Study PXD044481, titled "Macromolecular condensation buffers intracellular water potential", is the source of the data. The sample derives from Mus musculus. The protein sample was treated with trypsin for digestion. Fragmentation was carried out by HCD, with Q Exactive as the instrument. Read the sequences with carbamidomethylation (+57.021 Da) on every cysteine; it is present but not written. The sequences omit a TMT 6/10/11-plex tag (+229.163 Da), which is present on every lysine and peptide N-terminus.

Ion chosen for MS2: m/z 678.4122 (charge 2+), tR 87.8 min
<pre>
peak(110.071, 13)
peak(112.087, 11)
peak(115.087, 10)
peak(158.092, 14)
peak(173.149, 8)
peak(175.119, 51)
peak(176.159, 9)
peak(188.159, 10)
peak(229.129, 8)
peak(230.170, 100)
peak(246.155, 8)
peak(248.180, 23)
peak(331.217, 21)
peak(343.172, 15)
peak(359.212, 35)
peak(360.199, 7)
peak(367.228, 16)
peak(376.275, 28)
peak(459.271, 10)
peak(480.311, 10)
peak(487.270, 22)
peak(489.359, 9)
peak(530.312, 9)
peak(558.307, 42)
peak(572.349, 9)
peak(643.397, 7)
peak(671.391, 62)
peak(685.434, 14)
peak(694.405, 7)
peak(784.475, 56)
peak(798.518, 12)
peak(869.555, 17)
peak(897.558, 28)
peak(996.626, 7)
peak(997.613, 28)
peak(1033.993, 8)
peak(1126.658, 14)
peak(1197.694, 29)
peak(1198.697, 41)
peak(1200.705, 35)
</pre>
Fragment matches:
ion	m/z
y1	175.119
y2	246.155
y3	360.199
y4	459.271
y5	572.349
y6	685.434
y7	798.518
y8	869.555
y9	997.613
b1	359.212
b2	487.270
b3	558.307
b4	671.391
b5	784.475
b6	897.558
b7	996.626
y1-17	158.092
y2-17	229.129
y3-17	343.172
a1	331.217
a3	530.312
a4	643.397
immonium R-17	112.087
intact tag	230.170
Plausible peptides:
1) EQAIILVNAR | 0.99
Molecular formula: C57[13C]4H107N16[15N]O17 | Calculated mass: 1354.8135 Da | Matched intensity: 69% | From protein: Utrophin (Utrn, E9Q6R7) | Neutral mass: 1354.810 Da